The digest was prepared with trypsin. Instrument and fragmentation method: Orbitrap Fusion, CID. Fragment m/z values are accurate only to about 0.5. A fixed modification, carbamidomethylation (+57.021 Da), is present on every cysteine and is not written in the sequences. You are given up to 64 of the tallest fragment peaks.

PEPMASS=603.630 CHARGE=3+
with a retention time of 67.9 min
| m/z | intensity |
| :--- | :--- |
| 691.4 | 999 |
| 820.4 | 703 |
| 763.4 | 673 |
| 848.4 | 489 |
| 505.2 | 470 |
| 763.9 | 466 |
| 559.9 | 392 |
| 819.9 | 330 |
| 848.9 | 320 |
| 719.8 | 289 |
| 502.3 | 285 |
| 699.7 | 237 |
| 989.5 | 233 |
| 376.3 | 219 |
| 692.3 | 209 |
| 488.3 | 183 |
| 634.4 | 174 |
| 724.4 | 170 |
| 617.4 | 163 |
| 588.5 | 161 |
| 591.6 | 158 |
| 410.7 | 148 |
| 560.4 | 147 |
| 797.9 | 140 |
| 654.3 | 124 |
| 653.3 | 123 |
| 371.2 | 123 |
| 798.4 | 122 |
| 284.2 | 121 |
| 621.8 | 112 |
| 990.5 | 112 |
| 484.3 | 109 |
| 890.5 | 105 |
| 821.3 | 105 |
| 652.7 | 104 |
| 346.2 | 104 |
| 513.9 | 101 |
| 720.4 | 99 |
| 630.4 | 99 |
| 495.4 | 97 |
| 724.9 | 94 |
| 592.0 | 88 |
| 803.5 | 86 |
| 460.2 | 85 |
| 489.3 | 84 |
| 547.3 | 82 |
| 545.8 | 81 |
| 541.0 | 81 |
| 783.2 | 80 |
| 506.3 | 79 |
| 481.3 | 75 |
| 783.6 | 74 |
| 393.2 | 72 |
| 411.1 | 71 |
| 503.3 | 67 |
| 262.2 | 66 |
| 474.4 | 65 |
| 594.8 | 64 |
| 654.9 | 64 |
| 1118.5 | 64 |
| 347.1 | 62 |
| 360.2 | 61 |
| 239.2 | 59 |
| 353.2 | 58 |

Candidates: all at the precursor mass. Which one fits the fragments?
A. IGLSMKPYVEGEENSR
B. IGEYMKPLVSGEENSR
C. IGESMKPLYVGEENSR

IGLSMKPYVEGEENSR, candidate A.

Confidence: 99%
What each peak is: 262.2 = y2 | 284.2 = b3 | 346.2 = y6^2 | 353.2 = b4-H2O | 371.2 = b4 | 376.3 = y3 | 410.7 = y7^2 | 460.2 = y8^2 | 484.3 = b5-H2O | 495.4 = b9^2 | 502.3 = b5 | 503.3 = b5 isotope | 505.2 = y4 | 506.3 = y4 isotope | 547.3 = y14^3 | 559.9 = b10^2 | 588.5 = b11^2 | 630.4 = b6 | 634.4 = y5 | 652.7 = b12^2 | 654.3 = y11^2 | 691.4 = y6 | 692.3 = y6 isotope | 719.8 = y12^2 | 763.4 = y13^2 | 819.9 = y14^2 | 820.4 = y7 | 821.3 = y7 isotope | 848.4 = y15^2 | 890.5 = b8 | 989.5 = b9 | 990.5 = b9 isotope | 1118.5 = b10